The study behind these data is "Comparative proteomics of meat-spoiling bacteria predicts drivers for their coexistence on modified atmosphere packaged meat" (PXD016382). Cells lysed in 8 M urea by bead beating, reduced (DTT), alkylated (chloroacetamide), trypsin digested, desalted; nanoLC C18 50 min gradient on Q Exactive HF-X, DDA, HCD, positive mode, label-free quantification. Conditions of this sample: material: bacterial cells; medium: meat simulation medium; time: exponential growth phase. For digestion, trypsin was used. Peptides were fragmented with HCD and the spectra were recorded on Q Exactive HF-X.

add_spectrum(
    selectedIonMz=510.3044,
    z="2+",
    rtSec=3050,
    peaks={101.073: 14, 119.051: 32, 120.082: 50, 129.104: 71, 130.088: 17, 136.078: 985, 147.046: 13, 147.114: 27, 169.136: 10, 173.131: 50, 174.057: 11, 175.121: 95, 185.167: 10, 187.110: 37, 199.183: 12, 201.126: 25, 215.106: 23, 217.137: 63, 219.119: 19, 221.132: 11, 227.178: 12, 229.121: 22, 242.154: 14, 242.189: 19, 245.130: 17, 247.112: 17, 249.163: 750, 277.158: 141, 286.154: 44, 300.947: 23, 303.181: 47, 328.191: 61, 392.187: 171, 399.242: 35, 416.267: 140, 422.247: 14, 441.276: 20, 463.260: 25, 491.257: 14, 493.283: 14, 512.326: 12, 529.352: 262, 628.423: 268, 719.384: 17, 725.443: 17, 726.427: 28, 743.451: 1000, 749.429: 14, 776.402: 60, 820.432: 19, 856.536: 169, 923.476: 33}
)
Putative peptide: YLDVLLQR (almost certain, 99%)
Monoisotopic mass: 1018.5811 Da
Precursor mass error: +12.9 ppm
Intensity explained: 88%
Cleavages seen: 7 of 7
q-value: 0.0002
Protein match: ABC transporter permease (RAK27_15625, A0AAW9K2I8)
Residues: 254-261
Taxon: Carnobacterium maltaromaticum
Order not shown by the fragments: none
Assignments:
- y1, 175.121
- y2, 303.181
- y3, 416.267
- y4, 529.352
- y5, 628.423
- y6, 743.451
- y7, 856.536
- b2, 277.158
- b3, 392.187
- b4, 491.257
- y2-NH3, 286.154
- y3-NH3, 399.242
- y4-NH3, 512.326
- y6-H2O, 725.443
- y6-NH3, 726.427
- a2, 249.163
- a4, 463.260
- internal-DV-CO, 187.110
- internal-LL-CO, 199.183
- internal-LD-CO, 201.126
- internal-DV, 215.106
- internal-LL, 227.178
- internal-LD, 229.121
- internal-LQ, 242.154
- internal-LDV, 328.191
- internal-LDVL, 441.276
- immonium Q, 101.073
- immonium Y, 136.078